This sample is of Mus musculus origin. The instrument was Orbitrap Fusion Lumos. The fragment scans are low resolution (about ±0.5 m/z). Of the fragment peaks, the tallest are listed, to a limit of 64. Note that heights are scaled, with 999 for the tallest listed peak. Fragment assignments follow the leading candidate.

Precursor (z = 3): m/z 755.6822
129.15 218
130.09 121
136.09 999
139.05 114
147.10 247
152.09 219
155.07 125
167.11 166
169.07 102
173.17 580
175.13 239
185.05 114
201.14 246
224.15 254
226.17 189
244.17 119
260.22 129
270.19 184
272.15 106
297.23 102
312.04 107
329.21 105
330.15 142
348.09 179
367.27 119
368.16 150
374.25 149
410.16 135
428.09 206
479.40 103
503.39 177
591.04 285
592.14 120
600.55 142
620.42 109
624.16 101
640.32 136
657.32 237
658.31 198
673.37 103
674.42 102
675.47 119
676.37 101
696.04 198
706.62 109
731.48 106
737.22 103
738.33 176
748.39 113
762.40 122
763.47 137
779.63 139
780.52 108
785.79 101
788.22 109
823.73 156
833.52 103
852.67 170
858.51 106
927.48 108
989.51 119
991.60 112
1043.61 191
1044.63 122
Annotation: y1 +K 147.10, y2 +L 260.22, y3 +N 374.25, y4 +E 503.39, y6 +AV 673.37, y8 +GQ 858.51, y10 +GQ 1043.61, y11^2 +H 591.04, y13^2 +PI 696.04, y14^2 +S(+79.97) 779.63, b2 +TV 201.14, b3 +S(+79.97) 368.16, b12^2 640.32, y1-18 129.15, b3-98 270.19, b4-98 367.27, a2 173.17, y10 iso1 1044.63
First choice: TVS(+79.97)PGSVS(+79.97)PIHGQGQAVENLK
P(correct): 0.75
Alternative assignments: TVS(+79.97)PGS(+79.97)VSPIHGQGQAVENLK, probability 0.20
The doubt is over which residue is modified.
Protein: Intersectin-2 (Itsn2, Q9Z0R6)
Residues: 836-856
Protein's organism: Mus musculus